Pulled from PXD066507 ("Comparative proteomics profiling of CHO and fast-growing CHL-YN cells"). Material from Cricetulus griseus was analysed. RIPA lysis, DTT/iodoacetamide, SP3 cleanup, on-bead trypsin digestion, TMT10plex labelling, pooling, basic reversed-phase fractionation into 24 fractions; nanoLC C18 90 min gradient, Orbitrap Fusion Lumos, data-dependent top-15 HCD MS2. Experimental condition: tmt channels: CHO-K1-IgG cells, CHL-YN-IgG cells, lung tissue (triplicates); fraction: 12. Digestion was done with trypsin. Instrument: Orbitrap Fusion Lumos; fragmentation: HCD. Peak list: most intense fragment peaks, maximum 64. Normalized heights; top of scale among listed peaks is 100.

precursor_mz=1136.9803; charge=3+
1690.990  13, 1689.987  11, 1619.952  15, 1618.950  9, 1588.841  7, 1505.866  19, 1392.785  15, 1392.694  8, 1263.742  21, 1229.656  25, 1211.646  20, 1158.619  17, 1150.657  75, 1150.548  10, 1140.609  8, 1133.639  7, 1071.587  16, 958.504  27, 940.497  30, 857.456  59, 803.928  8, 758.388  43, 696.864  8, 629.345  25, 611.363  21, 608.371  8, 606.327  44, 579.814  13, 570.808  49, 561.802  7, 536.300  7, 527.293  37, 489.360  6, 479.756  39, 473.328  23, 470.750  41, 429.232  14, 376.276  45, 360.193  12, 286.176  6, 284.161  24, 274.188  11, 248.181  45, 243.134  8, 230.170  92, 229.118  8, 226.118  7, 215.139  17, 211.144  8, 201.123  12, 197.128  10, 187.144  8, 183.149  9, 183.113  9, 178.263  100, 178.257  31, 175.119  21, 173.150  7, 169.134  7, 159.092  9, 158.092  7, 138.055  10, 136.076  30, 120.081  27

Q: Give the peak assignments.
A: 175.119 y1, 274.188 y2, 611.363 y5, 1150.657 y10, 1263.742 y11, 1392.785 y12, 1505.866 y13, 1618.950 y14, 1689.987 y15, 629.345 b5, 758.388 b6, 857.456 b7, 958.504 b8, 1071.587 b9, 1158.619 b10, 1229.656 b11, 158.092 y1-NH3, 1133.639 y10-NH3, 940.497 b8-H2O, 1140.609 b10-H2O, 1211.646 b11-H2O, 1588.841 b14-H2O, 286.176 internal TIA, 136.076 imm Y, 230.170 intact tag, 1619.952 y14 isotope, 1690.990 y15 isotope

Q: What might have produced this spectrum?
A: (tmt)-GGVADEVTLSAYITIALLEIPLTVEHSIVR, near certain

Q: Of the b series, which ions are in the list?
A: b5, b6, b7, b8, b9, b10 and b11.

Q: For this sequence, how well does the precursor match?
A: The computed m/z is 1136.9779; the error is therefore +2.1 ppm.

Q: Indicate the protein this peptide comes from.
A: Alpha-2-macroglobulin (I79_001343, G3GUI1), residues 1314 to 1343 (shared; other genes: 1).